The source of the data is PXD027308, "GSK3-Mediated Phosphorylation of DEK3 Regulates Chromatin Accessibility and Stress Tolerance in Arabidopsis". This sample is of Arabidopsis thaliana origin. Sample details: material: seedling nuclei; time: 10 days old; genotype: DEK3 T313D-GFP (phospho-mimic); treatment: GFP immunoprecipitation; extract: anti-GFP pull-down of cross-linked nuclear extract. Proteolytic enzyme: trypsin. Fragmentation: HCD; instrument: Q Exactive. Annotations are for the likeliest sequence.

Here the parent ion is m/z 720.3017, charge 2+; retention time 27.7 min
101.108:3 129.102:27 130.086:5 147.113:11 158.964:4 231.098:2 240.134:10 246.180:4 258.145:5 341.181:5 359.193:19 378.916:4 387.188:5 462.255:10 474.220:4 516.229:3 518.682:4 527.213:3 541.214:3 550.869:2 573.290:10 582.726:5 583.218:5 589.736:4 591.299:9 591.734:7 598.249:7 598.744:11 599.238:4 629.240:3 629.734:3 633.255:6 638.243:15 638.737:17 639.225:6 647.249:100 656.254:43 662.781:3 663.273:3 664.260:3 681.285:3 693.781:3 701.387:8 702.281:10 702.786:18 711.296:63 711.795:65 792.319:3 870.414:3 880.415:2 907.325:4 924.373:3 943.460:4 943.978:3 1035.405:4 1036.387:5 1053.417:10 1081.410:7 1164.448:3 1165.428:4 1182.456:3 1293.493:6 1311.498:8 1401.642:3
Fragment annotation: 101.108 (a1); 129.102 (y1-H2O); 130.086 (y1-NH3); 147.113 (y1); 240.134 (b2-H2O); 258.145 (b2); 341.181 (y3-H2O); 359.193 (y3); 387.188 (b3); 516.229 (b4); 527.213 (y9 2+); 541.214 (b9 2+); 582.726 (y10-H2O 2+); 583.218 (y10-NH3 2+); 589.736 (b10 2+); 591.734 (y10 2+); 638.243 (b11-H2O 2+); 638.737 (b11-NH3 2+); 647.249 (b11 2+); 656.254 (y11 2+); 711.296 (precursor-H2O 2+); 711.795 (precursor-NH3 2+); 792.319 (y7-H2O); 924.373 (y8); 1035.405 (y9-H2O); 1036.387 (y9-NH3); 1053.417 (y9); 1081.410 (b9); 1164.448 (y10-H2O); 1165.428 (y10-NH3); 1182.456 (y10); 1293.493 (b11); 1311.498 (y11)
What it could be:
- KEEENENGIPDK plus a calcium ion in place of two protons (+37.947 Da), site not determined - 0.90